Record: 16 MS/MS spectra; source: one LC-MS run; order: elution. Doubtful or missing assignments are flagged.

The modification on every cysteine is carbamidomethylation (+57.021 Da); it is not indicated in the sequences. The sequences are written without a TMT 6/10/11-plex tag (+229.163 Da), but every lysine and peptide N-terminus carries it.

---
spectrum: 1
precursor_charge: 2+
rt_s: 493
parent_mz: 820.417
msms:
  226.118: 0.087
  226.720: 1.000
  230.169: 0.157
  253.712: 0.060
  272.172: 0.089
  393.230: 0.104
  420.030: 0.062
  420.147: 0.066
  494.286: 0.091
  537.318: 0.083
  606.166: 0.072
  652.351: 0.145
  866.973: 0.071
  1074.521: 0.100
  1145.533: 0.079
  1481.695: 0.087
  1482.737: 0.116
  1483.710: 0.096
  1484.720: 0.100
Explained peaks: 230.169 tag ion, 652.351 b4, 393.230 b1, 1074.521 y11, 494.286 b2, 272.172 y2, 537.318 a3, 1145.533 y12
Top hit: YTASPSSGVSSNPR selected as M+1 90%
Bond coverage: 5 of 13
Species: Arabidopsis thaliana

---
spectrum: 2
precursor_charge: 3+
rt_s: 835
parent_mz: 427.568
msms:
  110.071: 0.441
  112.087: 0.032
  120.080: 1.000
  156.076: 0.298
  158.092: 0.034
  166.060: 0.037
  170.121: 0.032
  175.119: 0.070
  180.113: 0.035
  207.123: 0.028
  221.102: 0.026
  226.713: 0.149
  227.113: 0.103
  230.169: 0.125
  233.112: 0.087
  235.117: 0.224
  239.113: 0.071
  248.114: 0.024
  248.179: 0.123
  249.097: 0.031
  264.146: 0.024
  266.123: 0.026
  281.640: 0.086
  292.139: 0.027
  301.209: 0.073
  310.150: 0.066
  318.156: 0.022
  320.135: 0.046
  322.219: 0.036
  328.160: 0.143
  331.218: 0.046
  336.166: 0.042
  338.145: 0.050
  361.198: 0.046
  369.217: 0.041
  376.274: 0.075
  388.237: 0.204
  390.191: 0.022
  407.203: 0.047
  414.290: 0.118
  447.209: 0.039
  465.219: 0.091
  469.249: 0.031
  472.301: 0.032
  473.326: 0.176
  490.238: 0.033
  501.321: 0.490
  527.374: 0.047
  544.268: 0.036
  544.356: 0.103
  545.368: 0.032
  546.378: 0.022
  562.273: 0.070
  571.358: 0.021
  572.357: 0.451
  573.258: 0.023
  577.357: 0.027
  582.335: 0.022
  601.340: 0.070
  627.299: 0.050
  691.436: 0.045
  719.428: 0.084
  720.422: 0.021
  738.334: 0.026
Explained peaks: 120.080 Imm-F, 501.321 b3, 572.357 b4, 110.071 Imm-H, 156.076 y1, 235.117 internal-PH, 388.237 b2, 473.326 a3, 328.160 y3, 230.169 tag ion, 227.113 y2, 544.356 a4, 465.219 y4, 233.112 y4²⁺, 281.640 y5²⁺, 719.428 b5, 239.113 internal-HT, 562.273 y5, 310.150 y3-H2O, 407.203 internal-PHTA, 331.218 b1, 691.436 a5, 336.166 internal-PHT, 447.209 y4-H2O, 545.368 a4+i, 207.123 internal-PH-CO, 221.102 internal-HT-H2O, 318.156 internal-PHT-H2O, 546.378 a4+2i, 720.422 b5+i
Top hit: TGLAFPHTAH 99%
Bond coverage: 9 of 9

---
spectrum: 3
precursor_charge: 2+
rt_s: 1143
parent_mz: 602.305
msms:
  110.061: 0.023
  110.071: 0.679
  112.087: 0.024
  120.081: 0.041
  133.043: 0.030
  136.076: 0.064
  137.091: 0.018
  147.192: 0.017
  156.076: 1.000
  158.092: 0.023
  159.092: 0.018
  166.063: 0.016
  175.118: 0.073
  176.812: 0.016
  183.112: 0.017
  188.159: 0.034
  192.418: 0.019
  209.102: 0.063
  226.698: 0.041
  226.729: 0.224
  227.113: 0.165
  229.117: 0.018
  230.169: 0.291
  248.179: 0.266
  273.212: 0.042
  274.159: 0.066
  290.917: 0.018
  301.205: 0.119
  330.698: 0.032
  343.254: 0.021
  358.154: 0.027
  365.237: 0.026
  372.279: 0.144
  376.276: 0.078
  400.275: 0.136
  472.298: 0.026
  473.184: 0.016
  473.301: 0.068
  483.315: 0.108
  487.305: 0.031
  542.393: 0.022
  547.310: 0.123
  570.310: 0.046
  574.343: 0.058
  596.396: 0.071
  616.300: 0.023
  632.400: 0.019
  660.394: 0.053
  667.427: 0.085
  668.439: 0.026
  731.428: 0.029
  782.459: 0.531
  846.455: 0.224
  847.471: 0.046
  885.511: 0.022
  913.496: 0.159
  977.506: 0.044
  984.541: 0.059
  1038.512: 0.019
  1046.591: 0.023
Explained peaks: 156.076 y1, 110.071 Imm-H, 782.459 b6-CH4SO, 230.169 tag ion, 846.455 b6, 227.113 y2, 913.496 b7-CH4SO, 372.279 a2, 400.275 b2, 547.310 b3, 301.205 b1, 483.315 b3-CH4SO, 667.427 b5-CH4SO, 596.396 b4-CH4SO, 209.102 y2-H2O, 984.541 b8-CH4SO, 660.394 b4, 570.310 p-CH4SO²⁺, 847.471 b6+i, 977.506 b7, 273.212 a1, 731.428 b5, 358.154 y3, 668.439 b5-CH4SO+i, 632.400 a4, 473.184 y4
Top hit: AVM[Oxidation]LADMAH 99%
Bond coverage: 8 of 8

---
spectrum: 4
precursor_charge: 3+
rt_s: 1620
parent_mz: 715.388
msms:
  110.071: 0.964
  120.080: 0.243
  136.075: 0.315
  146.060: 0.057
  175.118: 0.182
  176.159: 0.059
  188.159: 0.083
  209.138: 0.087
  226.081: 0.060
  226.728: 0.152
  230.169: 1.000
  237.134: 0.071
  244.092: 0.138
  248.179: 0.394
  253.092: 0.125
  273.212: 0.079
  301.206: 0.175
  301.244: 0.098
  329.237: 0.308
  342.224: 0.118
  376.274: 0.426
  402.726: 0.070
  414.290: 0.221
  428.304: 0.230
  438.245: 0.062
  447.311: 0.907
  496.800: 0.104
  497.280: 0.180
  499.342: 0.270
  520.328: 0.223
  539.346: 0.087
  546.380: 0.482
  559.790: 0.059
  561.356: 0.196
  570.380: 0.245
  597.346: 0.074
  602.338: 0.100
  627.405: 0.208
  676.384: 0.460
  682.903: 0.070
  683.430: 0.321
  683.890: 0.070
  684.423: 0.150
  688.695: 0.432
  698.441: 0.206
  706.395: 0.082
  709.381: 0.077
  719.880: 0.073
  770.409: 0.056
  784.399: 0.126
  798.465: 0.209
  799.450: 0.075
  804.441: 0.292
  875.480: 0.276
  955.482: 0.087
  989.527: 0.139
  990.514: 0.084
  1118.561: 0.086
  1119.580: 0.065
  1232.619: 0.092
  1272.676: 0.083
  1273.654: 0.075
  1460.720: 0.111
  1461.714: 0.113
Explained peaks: 230.169 tag ion, 110.071 Imm-H, 447.311 y2, 546.380 y3, 676.384 b4, 376.274 y1, 683.430 y4, 804.441 b5, 875.480 b6, 120.080 Imm-F, 414.290 b2, 798.465 y5, 561.356 b3, 301.206 b1, 684.423 y4+i, 989.527 b7, 244.092 internal-DQ, 253.092 internal-DH, 342.224 y4²⁺, 1461.714 b11+i, 1460.720 b11, 1232.619 b9, 209.138 internal-HV-CO, 1118.561 b8, 990.514 b7+i, 273.212 a1, 709.381 p-NH3³⁺, 237.134 internal-HV, 1119.580 b8+i
Top hit: ALFDQANENLDHVAK selected as M+1 99%
Bond coverage: 14 of 14

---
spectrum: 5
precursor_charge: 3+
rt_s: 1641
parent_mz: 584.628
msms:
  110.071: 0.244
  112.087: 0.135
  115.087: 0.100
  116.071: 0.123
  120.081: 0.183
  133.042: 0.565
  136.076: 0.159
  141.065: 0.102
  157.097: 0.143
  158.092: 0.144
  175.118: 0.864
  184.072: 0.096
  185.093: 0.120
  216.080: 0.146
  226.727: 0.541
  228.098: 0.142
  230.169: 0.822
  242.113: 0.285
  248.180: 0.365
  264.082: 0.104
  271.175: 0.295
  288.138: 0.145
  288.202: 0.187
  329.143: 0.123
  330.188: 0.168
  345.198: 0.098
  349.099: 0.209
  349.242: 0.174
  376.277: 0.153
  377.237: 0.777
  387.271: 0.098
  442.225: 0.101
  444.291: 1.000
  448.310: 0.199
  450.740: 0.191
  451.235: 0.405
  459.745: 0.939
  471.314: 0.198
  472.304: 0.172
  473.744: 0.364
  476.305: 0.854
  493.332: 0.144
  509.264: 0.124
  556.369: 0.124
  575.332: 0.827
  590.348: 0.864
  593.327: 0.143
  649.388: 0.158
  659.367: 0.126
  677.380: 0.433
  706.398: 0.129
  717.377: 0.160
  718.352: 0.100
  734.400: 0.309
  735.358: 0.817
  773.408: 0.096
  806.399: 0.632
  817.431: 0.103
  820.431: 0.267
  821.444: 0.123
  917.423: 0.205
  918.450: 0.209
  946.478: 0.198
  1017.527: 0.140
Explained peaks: 444.291 y4, 590.348 b3, 175.118 y1, 476.305 b2, 575.332 y5, 230.169 tag ion, 735.358 y6, 377.237 b1, 806.399 y7, 133.042 Imm-C(cam), 677.380 b4, 734.400 b5, 271.175 y2-NH3, 349.099 internal-CMG, 917.423 y8-H2O, 448.310 a2, 946.478 b7, 288.202 y2, 120.081 Imm-F, 349.242 a1, 717.377 b5-NH3, 649.388 a4, 288.138 internal-MGV, 158.092 y1-NH3, 157.097 internal-GV, 228.098 internal-SGT[Dehydrated], 112.087 Imm-R-NH3, 706.398 a5, 659.367 b4-H2O, 817.431 b6, 141.065 internal-GT[Dehydrated], 387.271 y3
Top hit: FVNSGT[Dehydrated]EACMGVLR 45%; alternatively FVNSGTE[Dehydrated]ACMGVLR 40%

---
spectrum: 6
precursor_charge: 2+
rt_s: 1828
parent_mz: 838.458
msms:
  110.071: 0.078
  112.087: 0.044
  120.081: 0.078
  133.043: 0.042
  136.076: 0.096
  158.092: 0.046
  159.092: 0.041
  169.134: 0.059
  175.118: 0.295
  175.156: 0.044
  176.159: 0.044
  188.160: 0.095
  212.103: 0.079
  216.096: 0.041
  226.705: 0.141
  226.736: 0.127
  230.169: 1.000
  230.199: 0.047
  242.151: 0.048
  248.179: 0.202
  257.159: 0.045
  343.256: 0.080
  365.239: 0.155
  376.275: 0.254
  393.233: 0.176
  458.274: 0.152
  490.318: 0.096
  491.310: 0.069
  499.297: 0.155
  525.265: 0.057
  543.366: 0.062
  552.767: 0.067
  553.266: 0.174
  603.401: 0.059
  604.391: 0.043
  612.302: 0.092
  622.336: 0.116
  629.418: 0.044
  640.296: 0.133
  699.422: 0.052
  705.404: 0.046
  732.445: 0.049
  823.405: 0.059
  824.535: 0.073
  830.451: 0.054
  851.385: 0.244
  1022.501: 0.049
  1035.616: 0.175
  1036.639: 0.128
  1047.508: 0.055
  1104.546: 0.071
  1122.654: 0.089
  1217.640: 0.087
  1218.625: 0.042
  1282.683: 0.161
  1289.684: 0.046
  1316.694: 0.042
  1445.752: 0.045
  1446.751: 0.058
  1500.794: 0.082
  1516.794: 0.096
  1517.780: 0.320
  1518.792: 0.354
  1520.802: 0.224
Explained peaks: 230.169 tag ion, 175.118 y1, 851.385 b5, 393.233 b1, 1035.616 y10, 553.266 b2, 1282.683 y12, 365.239 a1, 640.296 b3, 136.076 Imm-Y, 612.302 a3, 1122.654 y11, 1217.640 b9, 1500.794 b12, 824.535 y8, 1104.546 b8, 823.405 a5, 525.265 a2, 1047.508 b7, 242.151 internal-GLA, 158.092 y1-NH3, 257.159 y2-NH3, 112.087 Imm-R-NH3, 133.043 Imm-C(cam), 1218.625 b9+i
Top hit: YCSPNPVGLAIVR selected as M+1 99%
Bond coverage: 8 of 12

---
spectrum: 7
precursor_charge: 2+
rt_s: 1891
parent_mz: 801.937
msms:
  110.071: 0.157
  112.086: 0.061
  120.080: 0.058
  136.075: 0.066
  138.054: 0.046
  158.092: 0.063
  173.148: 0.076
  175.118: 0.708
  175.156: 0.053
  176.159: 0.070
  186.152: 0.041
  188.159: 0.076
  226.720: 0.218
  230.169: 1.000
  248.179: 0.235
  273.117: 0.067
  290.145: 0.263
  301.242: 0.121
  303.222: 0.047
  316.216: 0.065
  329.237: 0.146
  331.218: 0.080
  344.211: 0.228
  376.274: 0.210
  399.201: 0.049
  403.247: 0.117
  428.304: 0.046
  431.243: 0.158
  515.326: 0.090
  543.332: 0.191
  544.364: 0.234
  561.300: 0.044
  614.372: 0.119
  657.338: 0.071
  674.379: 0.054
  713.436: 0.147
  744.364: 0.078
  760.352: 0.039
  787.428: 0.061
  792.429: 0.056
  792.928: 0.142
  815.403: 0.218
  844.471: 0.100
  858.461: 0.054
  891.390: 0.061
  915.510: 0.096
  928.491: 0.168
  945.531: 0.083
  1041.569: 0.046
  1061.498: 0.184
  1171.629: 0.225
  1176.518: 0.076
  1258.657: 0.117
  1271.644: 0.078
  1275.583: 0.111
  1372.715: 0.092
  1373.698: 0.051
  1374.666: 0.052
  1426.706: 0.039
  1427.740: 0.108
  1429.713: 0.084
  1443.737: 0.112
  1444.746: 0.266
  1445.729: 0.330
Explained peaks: 230.169 tag ion, 175.118 y1, 290.145 y2, 344.211 b1, 1171.629 y11, 815.403 b6, 928.491 b7, 431.243 b2, 792.928 p-NH3²⁺, 1258.657 y12, 403.247 a2, 1427.740 b12, 945.531 y9, 744.364 b5, 657.338 b4, 273.117 y2-NH3, 316.216 a1, 158.092 y1-NH3, 112.086 Imm-R-NH3, 792.429 p-H2O²⁺, 674.379 y6, 1041.569 b8, 561.300 y5
Top hit: NSPESAIISAIDR selected as M+1 99%
Bond coverage: 9 of 12

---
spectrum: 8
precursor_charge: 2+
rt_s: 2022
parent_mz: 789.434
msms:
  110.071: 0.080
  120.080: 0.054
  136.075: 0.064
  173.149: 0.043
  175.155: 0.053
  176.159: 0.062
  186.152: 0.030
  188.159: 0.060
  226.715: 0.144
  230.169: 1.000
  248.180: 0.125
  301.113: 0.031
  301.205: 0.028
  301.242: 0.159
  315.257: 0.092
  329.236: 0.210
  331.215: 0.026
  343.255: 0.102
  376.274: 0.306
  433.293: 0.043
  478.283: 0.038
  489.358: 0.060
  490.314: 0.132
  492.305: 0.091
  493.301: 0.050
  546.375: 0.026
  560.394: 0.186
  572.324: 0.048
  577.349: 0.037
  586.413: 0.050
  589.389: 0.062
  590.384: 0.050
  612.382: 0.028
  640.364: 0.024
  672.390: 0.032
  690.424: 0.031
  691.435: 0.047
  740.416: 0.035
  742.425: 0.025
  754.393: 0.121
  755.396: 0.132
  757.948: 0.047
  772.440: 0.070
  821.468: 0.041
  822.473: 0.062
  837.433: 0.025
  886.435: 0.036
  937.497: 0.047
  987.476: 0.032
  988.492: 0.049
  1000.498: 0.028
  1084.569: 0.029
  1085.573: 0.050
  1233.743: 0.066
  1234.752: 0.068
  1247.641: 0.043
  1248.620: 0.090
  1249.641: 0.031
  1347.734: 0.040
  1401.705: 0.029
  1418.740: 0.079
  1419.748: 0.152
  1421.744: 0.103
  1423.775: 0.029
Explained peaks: 230.169 tag ion, 376.274 y1, 329.236 b1, 301.242 a1, 490.314 y3, 755.396 b4+i, 754.393 b4, 492.305 b2, 136.075 Imm-Y, 822.473 y6+i, 589.389 y4, 120.080 Imm-F, 493.301 b2+i, 590.384 y4+i, 691.435 y5+i, 433.293 y2, 821.468 y6, 690.424 y5
Top hit: VYFDMTVGGK selected as M+3 99%
Bond coverage: 8 of 9
Species: Arabidopsis thaliana

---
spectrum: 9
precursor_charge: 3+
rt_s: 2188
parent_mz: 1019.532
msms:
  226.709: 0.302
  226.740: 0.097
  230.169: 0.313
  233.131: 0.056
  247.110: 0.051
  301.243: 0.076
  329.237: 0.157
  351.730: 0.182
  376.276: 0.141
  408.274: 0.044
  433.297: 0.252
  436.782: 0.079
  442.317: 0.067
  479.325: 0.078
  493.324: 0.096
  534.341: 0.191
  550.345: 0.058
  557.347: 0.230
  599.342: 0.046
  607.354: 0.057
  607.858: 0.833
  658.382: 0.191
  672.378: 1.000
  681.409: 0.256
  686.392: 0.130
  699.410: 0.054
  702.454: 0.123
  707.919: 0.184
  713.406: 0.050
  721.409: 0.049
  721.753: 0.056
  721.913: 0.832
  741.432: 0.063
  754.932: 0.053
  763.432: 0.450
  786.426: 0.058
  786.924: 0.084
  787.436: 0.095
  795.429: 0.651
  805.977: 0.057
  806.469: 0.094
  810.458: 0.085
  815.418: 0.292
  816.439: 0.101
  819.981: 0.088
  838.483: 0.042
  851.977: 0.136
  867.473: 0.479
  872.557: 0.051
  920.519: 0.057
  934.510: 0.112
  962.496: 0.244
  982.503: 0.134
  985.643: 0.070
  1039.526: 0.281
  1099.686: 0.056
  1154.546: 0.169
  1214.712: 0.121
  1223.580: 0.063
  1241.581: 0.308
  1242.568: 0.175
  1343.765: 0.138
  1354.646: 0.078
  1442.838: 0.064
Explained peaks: 672.378 b8²⁺, 607.858 b7²⁺, 721.913 b9²⁺, 795.429 b10²⁺, 867.473 y6, 230.169 tag ion, 1241.581 y10, 1039.526 y8, 681.409 y4, 433.297 y2, 534.341 y3, 351.730 b2²⁺, 1242.568 y10+i, 1154.546 y9, 376.276 y1, 1343.765 b8, 851.977 b11²⁺, 982.503 y7, 702.454 b2, 1214.712 b7, 493.324 b5²⁺, 787.436 b10-NH3²⁺+i, 810.458 y5, 786.924 b10-NH3²⁺, 436.782 b4²⁺, 1354.646 y11, 985.643 b5, 1442.838 b9, 1223.580 y10-H2O, 786.426 b10-H2O²⁺, 550.345 b6²⁺, 1099.686 b6, 247.110 internal-VM[Oxidation], 872.557 b4, 713.406 b9-NH3²⁺, 599.342 b7-NH3²⁺, 408.274 b3²⁺
Top hit: KDLGINDEVM[Oxidation]LLSDGN[Deamidated]GEFTGK 99%
Bond coverage: 20 of 21
Species: Arabidopsis thaliana

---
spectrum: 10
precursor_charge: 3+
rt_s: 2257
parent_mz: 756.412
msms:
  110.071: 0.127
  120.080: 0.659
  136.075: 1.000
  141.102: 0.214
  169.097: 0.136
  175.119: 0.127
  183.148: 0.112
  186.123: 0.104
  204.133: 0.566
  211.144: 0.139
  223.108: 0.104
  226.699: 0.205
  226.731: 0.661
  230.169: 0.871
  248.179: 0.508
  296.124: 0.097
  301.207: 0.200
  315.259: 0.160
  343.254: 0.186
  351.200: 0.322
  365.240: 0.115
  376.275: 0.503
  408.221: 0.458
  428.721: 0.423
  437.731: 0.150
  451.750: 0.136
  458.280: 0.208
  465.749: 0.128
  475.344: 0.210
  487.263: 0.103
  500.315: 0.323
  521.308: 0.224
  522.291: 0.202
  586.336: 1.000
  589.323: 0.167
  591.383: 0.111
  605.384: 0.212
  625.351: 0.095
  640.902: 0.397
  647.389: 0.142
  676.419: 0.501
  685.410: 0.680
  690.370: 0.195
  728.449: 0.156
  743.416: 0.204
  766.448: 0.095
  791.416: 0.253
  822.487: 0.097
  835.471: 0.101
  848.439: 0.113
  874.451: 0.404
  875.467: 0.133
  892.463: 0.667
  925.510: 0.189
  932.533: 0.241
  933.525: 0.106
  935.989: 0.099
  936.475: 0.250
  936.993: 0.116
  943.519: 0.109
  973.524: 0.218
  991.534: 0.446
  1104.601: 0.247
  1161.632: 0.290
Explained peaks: 136.075 Imm-Y, 230.169 tag ion, 376.275 y1, 932.533 y7, 475.344 y2, 743.416 b5, 925.510 b7-H2O, 343.254 b1, 315.259 a1, 647.389 y4, 943.519 b7, 933.525 y7+i, 835.471 y6
Top hit: LPDSTLSYLDPSTGDVK selected as M+1 90%
Bond coverage: 8 of 16
Species: Arabidopsis thaliana

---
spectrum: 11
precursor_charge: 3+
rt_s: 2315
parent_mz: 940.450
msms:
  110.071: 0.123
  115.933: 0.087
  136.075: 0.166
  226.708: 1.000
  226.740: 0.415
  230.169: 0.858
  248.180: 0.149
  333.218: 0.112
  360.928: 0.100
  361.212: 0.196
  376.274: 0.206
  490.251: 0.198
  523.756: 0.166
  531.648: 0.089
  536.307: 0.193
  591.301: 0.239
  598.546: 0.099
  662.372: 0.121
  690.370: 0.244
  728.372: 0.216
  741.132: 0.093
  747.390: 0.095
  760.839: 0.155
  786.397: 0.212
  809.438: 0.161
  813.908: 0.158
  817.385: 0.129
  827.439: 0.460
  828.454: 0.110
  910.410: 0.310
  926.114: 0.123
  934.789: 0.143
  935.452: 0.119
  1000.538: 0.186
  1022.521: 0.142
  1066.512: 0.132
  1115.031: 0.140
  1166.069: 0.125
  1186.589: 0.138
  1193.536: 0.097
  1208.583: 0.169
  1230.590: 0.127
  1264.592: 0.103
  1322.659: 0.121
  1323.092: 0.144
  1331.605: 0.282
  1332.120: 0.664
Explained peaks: 230.169 tag ion, 690.370 b4, 591.301 b3, 786.397 y4, 376.274 y1, 490.251 b2, 361.212 b1, 536.307 y2, 1000.538 y6, 1208.583 y8, 136.075 Imm-Y, 813.908 y12²⁺, 934.789 p-NH3³⁺, 1115.031 y18²⁺, 662.372 a4, 333.218 a1, 1264.592 b10, 1193.536 b9, 747.390 b5
Top hit: METVGSETEAYAIADTISYCK plus a sodium ion in place of a proton (+21.982 Da), site not determined 90%

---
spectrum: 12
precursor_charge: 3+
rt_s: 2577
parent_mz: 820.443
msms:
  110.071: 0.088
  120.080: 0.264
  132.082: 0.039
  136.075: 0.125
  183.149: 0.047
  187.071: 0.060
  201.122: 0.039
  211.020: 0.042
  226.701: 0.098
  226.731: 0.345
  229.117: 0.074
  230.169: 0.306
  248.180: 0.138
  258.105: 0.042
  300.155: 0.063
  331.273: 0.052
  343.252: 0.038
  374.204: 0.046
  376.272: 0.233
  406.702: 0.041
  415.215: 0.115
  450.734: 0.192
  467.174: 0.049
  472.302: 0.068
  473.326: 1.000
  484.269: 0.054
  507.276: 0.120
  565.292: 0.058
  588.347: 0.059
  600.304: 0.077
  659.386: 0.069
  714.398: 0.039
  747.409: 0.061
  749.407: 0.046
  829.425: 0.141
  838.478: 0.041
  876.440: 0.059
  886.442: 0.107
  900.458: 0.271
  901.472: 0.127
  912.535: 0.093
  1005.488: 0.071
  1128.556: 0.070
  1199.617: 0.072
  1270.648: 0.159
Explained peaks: 473.326 y2, 230.169 tag ion, 900.458 b6, 376.272 y1, 1270.648 b10, 829.425 b5, 901.472 y6-H2O, 912.535 y7-CH4SO, 229.117 internal-ID, 1199.617 b9, 1128.556 b8, 659.386 y4, 472.302 b2, 300.155 internal-DAI, 187.071 internal-DA, 588.347 y3, 258.105 internal-DAA, 201.122 internal-ID-CO, 714.398 b4, 343.252 b1
Top hit: IENQDAIDAAIVGM[Oxidation]LADPK selected as M+1 70%; alternatively LENQDAIDAAIVGM[Oxidation]LADPK selected as M+1 25%

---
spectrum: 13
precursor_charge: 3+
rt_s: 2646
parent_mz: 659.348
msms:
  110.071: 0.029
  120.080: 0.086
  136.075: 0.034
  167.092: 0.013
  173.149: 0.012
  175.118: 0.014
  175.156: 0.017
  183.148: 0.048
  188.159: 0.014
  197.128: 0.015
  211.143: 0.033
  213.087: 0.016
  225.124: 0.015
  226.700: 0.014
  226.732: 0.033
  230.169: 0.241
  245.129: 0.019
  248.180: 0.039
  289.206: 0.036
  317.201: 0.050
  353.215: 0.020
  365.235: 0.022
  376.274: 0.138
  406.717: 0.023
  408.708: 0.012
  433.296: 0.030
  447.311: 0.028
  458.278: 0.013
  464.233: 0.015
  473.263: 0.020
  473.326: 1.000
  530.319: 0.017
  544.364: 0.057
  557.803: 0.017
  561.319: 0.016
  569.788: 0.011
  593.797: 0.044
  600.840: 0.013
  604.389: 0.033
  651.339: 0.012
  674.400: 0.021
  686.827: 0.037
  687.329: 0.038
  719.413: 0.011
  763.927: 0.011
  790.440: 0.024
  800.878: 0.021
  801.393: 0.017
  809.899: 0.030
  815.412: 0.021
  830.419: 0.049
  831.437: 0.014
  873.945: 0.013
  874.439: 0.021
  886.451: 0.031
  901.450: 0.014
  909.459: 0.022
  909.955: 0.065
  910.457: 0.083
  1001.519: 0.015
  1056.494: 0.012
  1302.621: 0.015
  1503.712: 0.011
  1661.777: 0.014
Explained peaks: 230.169 tag ion, 376.274 y1, 120.080 Imm-F, 317.201 b1, 830.419 y12²⁺, 289.206 a1, 604.389 y3, 790.440 y5, 674.400 b4, 561.319 b3, 1302.621 y9, 1056.494 y7, 719.413 y4
Top hit: SPFIVFEDADIDK plus a sodium ion in place of a proton (+21.982 Da), site not determined 90%

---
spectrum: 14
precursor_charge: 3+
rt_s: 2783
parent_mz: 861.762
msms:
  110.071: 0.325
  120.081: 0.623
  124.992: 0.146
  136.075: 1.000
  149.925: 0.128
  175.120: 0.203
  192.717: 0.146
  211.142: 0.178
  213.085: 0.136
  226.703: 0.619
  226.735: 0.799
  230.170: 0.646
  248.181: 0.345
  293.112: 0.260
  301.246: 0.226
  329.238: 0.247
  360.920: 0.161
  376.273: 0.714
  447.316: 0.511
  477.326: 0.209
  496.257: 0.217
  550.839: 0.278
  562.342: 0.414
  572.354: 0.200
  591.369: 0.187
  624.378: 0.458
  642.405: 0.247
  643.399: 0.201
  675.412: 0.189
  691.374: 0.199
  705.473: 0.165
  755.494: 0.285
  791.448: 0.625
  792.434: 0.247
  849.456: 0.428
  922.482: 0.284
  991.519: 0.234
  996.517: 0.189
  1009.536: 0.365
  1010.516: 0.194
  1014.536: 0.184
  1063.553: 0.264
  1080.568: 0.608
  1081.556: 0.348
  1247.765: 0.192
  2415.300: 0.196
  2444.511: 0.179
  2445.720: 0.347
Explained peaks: 136.075 Imm-Y, 376.273 y1, 230.170 tag ion, 791.448 b5, 120.081 Imm-F, 1080.568 b8, 447.316 y2, 849.456 y6, 562.342 y3, 1009.536 b7, 1081.556 b8+i, 922.482 b6, 293.112 internal-YE, 792.434 y5, 329.238 b1, 991.519 b7-H2O, 301.246 a1, 691.374 y4, 996.517 y7
Top hit: VLFSDMSAYEVDFGTEDAK selected as M+1 99%
Bond coverage: 12 of 18

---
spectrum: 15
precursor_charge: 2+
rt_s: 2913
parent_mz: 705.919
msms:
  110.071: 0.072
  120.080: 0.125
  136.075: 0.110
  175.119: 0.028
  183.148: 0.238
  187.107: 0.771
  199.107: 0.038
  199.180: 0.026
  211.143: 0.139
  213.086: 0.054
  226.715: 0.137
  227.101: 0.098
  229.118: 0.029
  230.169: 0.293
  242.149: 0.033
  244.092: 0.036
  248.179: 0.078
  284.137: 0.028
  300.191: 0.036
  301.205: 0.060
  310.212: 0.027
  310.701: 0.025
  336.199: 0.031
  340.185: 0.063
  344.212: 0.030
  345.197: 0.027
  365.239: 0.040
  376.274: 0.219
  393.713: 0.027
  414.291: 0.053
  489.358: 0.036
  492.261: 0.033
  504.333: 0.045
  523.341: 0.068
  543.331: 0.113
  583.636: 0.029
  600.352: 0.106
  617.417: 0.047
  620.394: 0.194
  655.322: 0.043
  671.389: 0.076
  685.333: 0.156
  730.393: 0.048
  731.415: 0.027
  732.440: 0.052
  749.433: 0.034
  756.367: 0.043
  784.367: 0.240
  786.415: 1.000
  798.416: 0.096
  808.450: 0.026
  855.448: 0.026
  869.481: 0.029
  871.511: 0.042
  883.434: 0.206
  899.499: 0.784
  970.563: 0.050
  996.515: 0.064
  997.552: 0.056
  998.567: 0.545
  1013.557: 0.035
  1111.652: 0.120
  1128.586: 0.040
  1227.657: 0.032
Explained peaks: 786.415 b6, 899.499 b7, 187.107 y2, 998.567 b8, 230.169 tag ion, 183.148 internal-IP-CO, 211.143 internal-IP, 1111.652 b9, 543.331 b3, 600.352 b4, 671.389 b5, 301.205 b1, 997.552 y10, 414.291 b2, 970.563 a8, 871.511 a7, 244.092 internal-GAD, 300.191 y3, 229.118 internal-DL
Top hit: ALEGADLVIIPA 99%
Bond coverage: 10 of 11

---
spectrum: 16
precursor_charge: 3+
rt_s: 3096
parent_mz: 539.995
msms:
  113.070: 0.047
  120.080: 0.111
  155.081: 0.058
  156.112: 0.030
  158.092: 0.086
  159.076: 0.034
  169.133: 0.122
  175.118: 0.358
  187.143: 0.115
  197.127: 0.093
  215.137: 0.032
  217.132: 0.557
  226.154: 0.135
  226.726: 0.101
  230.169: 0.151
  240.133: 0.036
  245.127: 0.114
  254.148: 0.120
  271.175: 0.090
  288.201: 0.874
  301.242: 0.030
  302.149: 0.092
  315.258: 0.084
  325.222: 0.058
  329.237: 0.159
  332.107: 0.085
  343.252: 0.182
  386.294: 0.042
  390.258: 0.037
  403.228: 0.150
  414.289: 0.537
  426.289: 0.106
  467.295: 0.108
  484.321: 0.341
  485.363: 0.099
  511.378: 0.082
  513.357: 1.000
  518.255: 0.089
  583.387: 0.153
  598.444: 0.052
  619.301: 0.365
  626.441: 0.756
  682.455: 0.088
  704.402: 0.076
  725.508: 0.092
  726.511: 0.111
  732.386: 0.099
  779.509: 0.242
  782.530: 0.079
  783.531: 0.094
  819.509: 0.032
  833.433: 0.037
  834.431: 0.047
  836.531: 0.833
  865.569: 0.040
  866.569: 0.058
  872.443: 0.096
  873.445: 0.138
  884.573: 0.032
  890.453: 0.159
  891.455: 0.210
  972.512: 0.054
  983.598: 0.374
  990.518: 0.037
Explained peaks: 513.357 b3, 288.201 y2, 626.441 b4, 414.289 b2, 619.301 y5, 175.118 y1, 891.455 y8+i, 343.252 b1, 890.453 y8, 230.169 tag ion, 403.228 y3, 873.445 y8-H2O+i, 187.143 internal-TI-CO, 726.511 b5+i, 732.386 y6, 485.363 a3, 872.443 y8-H2O, 783.531 b6+i, 197.127 internal-TI-H2O, 725.508 b5, 271.175 y2-NH3, 518.255 y4, 158.092 y1-NH3, 332.107 internal-TDD, 315.258 a1, 782.530 b6, 866.569 b7-H2O+i, 598.444 a4, 834.431 y7+i, 386.294 a2, 865.569 b7-H2O, 833.433 y7, 159.076 internal-GT, 215.137 internal-TI
Top hit: IAVLVGTITDDLR selected as M+3 99%
Bond coverage: 12 of 12

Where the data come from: Organism(s): Arabidopsis thaliana. Recorded for this sample: material: whole seedlings. The proteins underwent trypsin digestion. Instrument used: Q Exactive. Fragmentation used: HCD.